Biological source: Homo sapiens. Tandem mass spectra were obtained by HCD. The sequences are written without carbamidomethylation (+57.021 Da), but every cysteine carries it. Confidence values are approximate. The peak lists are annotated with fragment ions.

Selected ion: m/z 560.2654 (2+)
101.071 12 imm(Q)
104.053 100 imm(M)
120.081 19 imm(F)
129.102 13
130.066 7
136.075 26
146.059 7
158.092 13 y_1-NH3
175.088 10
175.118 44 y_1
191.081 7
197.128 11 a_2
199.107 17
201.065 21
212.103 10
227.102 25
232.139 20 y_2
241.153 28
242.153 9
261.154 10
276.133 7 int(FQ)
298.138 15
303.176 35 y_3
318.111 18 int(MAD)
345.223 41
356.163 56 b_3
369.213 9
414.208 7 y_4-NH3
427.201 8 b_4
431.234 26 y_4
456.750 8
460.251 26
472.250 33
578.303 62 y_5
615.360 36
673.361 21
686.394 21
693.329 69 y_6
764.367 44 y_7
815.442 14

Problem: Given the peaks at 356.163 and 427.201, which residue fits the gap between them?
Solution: Observed 71.038, residue mass 71.037, matched to alanine (A).

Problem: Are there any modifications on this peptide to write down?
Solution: The answer is yes: cyclisation to pyroglutamate on the N-terminus.

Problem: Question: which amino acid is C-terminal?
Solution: R = arginine.

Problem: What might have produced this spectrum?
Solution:
* [-17.0265]-QLMADFQAGR | confident

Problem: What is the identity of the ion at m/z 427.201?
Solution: The ion at m/z 427.201 is b_4, corresponding to the first 4 residues (QLMA), charge 1+.

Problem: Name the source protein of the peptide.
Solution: Plectin (PLEC, Q15149), residues 3740 to 3749.